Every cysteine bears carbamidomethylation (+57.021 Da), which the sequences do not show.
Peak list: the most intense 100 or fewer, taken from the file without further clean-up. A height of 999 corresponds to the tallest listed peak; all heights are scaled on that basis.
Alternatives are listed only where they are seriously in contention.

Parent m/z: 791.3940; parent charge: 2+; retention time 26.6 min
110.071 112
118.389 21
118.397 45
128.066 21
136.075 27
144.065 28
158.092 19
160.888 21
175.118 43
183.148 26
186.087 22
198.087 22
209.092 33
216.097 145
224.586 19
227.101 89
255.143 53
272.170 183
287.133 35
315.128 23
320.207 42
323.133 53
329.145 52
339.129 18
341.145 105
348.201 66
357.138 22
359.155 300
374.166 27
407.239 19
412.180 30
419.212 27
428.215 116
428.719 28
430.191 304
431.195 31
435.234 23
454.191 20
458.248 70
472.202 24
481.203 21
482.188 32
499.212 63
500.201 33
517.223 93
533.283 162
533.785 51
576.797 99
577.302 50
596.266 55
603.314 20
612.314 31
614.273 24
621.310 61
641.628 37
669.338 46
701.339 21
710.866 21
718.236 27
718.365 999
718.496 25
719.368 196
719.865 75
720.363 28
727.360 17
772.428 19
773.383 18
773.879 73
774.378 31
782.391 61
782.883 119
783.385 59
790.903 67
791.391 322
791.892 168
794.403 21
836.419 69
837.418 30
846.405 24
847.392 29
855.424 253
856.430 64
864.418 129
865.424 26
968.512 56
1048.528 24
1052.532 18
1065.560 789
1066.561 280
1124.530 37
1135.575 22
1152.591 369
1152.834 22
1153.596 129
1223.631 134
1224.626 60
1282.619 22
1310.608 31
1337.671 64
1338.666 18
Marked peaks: y1 (175.118); y2 (272.170); y3 (458.248); y4 (621.310); y5 (718.365); y6 (855.424); y6²⁺ (428.215); y7 (968.512); y8 (1065.560); y8²⁺ (533.283); y9 (1152.591); y9²⁺ (576.797); y10 (1223.631); y10²⁺ (612.314); y11 (1337.671); y11²⁺ (669.338); b1 (144.065); b3 (359.155); b4 (430.191); b5 (517.223); b6 (614.273); b7 (727.360); b8 (864.418); b10 (1124.530); b11 (1310.608); y1-NH3 (158.092); y2-NH3 (255.143); y5-NH3 (701.339); y8-NH3 (1048.528); y10-H2O²⁺ (603.314); b2-H2O (227.101); b3-H2O (341.145); b4-H2O (412.180); b5-H2O (499.212); b5-NH3 (500.201); b6-H2O (596.266); b8-H2O (846.405); b8-NH3 (847.392); a8 (836.419); a11 (1282.619); precursor-H2O²⁺ (782.391); precursor-NH3²⁺ (782.883); precursor²⁺ (791.391); internal NA (186.087); internal TN-H2O (198.087); internal TN (216.097); internal TNA (287.133); internal PLH (348.201); internal TNAS (374.166); internal SPLH (435.234); imm(H) (110.071); imm(Y) (136.075); y6²⁺+i (428.719); b4+i (431.195); y8²⁺+i (533.785); y9²⁺+i (577.302); y5+i (719.368); precursor-NH3²⁺+i (783.385); precursor²⁺+i (791.892); a8+i (837.418); y6+i (856.430); b8+i (865.424); y8+i (1066.561); y9+i (1153.596); y10+i (1224.626); y11+i (1338.666)
Sequence: [Acetyl]-TTNASPLHPYWPR (0.99)
Modified residues: acetylation on the N-terminus
Formula: C73H104N20O20
Share of listed intensity explained: 87%
Observed mass: 1580.773 Da
Order not shown by the fragments: none

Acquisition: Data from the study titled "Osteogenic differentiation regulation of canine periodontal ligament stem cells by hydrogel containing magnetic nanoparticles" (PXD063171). Sample origin: Canis lupus lupus. Sample conditions: material: periodontal ligament stem cells. The protein sample was treated with trypsin for digestion. These spectra were measured on Q Exactive.